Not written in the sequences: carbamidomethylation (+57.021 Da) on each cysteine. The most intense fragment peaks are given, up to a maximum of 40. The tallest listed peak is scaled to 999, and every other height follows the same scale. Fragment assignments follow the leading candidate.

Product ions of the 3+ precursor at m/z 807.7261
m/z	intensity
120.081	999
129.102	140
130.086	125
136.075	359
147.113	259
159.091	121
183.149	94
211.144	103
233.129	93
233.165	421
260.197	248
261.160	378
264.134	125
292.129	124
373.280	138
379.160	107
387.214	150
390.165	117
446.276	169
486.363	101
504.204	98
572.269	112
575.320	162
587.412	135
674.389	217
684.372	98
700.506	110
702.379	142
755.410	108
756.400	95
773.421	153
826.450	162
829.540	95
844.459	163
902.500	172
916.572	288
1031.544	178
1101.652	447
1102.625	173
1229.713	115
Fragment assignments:
120.081: immonium F
233.165: a2
261.160: b2
136.075: immonium Y
147.113: y1
260.197: y2
674.389: y5
1031.544: y8
902.500: y7
446.276: y3
575.320: y4
129.102: y1-H2O
130.086: y1-NH3
159.091: immonium W
390.165: internal-PYE
Possible identities:
1) FLFPYENYGSTAEDIVEWLK | 90%
Modifications: none
Molecular formula: C116H161N23O34
Precursor error: -0.5 ppm
Explained intensity: 54%
Bond coverage: 8 of 19
Probably mixed in: QYSPLLAAFTTQGQSELTLLLK, 3+, precursor 808.11. Ions: b2 292.129, y3 373.280, b3 379.160, y4 486.363, y5 587.412, b6 702.379, b7 773.421, y7 829.540, b8 844.459, y8 916.572, y10 1101.652, y11 1229.713

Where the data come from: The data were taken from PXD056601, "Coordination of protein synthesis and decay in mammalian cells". The specimen is from Mus musculus. Digested with trypsin. MS2 spectra: HCD, acquired on Orbitrap Exploris 480.